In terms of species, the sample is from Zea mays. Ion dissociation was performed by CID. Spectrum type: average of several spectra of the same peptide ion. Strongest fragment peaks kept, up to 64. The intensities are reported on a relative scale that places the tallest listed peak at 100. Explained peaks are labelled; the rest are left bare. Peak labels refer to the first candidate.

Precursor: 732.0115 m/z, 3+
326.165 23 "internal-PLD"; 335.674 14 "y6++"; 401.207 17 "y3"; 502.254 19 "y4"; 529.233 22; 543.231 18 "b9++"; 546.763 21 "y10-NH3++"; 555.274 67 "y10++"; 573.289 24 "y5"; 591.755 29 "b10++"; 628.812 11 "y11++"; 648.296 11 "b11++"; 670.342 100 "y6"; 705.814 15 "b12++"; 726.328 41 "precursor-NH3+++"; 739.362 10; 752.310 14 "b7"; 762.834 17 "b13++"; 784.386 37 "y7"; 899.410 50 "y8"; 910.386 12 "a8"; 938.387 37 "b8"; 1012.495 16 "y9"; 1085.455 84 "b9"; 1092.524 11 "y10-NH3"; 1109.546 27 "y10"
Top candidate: AEEGHLDWFPLDNPATPER (0.99)
Modified residues: none | Residues whose order the peaks leave open: A1-D7, P17-R19